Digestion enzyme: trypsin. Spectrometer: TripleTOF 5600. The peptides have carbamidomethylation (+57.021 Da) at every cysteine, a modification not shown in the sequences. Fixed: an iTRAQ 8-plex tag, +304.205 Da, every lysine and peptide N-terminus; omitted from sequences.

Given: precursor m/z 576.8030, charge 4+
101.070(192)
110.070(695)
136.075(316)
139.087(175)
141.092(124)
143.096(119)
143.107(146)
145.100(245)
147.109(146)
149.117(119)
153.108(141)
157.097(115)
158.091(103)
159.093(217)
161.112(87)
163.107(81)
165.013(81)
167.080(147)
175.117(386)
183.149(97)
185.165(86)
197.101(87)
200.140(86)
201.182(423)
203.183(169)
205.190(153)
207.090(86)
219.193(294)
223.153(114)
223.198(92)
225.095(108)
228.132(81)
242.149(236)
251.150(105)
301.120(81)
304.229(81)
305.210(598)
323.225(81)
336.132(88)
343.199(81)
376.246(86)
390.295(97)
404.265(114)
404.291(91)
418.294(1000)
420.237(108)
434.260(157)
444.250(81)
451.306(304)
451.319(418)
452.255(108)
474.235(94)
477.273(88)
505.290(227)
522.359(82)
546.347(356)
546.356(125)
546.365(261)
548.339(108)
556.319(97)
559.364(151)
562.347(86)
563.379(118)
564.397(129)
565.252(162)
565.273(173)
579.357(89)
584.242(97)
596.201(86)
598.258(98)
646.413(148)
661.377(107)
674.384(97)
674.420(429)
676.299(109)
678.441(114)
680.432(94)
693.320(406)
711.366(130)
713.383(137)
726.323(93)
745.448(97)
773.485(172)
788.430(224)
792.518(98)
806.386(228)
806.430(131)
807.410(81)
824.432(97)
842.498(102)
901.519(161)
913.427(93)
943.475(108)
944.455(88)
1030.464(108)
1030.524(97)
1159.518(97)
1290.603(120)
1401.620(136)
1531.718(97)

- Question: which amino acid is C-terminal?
  Residue: arginine (R).

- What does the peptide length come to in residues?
  It contains 17 residues.

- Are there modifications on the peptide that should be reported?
  No, there is none to report.

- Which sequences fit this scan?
  LQQVLQMESHIQSTSDR
Reliability: high

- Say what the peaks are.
  immonium Q	101.070
immonium H	110.070
y1-NH3	158.091
y1	175.117
intact tag	305.210
a1	390.295
b1	418.294
b2	546.356
y5	565.252
a3	646.413
b3	674.420
y6-NH3	676.299
y6	693.320
b4	773.485
y7	806.386
b11 2+	806.430
y8	943.475
y10	1159.518
y12-NH3	1401.620
y13	1531.718

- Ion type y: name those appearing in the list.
  y1, y5, y6, y7, y8, y10 and y13.

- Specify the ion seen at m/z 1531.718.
  At m/z 1531.718 the ion is y13, which denotes the last 13 residues (LQMESHIQSTSDR), charge 1+.

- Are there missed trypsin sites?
  Count: 0.